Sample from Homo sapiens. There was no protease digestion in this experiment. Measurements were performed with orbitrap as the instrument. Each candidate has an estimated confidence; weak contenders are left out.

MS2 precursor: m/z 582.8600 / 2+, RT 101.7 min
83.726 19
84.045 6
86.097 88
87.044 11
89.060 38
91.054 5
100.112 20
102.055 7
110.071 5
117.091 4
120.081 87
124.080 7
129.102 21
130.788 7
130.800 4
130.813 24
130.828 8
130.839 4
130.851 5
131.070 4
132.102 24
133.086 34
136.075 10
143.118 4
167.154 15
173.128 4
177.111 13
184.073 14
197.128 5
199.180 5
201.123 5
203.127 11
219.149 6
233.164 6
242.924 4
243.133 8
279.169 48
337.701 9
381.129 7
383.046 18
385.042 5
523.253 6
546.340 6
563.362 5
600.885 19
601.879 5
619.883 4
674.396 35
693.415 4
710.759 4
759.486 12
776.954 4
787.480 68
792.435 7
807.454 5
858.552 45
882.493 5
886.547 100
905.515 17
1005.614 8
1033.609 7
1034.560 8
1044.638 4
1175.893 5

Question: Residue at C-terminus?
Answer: L/I = leucine or isoleucine.

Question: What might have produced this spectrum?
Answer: RLLYQLVFL (very strong)

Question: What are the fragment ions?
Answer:
immonium Q-NH3 84.045
immonium L/I 86.097
immonium F 120.081
y1 132.102
immonium Y 136.075
y2 279.169
b5^2 337.701
b4 546.340
b5 674.396
a6 759.486
b6 787.480
a7 858.552
b7 886.547
a8 1005.614
b8 1033.609

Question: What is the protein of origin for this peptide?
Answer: Interleukin-4 receptor subunit alpha (IL4R, P24394), residues 59 to 67.

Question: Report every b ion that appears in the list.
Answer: b4, b5, b6, b7 and b8.

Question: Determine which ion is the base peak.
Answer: mz=886.547; ion=b7; description=the first 7 residues (RLLYQLV), charge 1+